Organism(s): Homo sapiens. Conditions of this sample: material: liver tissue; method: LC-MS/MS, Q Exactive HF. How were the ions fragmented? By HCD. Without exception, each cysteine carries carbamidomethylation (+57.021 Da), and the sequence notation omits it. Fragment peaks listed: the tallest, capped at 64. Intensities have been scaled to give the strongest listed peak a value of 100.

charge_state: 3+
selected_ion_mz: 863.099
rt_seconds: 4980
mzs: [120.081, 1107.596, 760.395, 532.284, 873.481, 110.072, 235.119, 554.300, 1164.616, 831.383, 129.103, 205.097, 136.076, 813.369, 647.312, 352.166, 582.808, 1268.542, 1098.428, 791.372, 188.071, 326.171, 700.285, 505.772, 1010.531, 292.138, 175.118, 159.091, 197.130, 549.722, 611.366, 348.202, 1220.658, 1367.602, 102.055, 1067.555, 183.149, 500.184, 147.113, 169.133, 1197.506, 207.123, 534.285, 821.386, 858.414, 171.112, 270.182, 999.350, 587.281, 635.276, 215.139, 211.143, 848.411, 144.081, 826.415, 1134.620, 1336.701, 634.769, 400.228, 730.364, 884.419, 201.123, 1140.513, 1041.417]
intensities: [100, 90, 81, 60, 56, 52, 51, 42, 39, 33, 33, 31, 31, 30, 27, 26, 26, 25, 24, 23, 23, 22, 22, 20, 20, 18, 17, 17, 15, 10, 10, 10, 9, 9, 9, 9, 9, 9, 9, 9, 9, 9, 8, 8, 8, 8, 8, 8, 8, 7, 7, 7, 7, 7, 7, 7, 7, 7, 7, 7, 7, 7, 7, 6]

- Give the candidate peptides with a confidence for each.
  [+42.0106]-CEEHQLCVVAVLPHILDTGAAGR
ID confidence: 99%
Competing matches: none

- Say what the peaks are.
  175.118 y1 | 532.284 y6 | 647.312 y7 | 760.395 y8 | 873.481 y9 | 1010.531 y10 | 505.772 y10++ | 1107.596 y11 | 554.300 y11++ | 1220.658 y12 | 999.350 b7 | 500.184 b7++ | 1098.428 b8 | 549.722 b8++ | 1197.506 b9 | 1268.542 b10 | 634.769 b10++ | 1367.602 b11 | 171.112 internal VA | 183.149 internal LP-CO | 207.123 internal PH-CO | 211.143 internal LP | 235.119 internal PH | 270.182 internal VVA | 348.202 internal LPH | 102.055 imm. E | 110.072 imm. H | 635.276 b10++ isotope

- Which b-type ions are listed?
  b7, b8, b9, b10 and b11.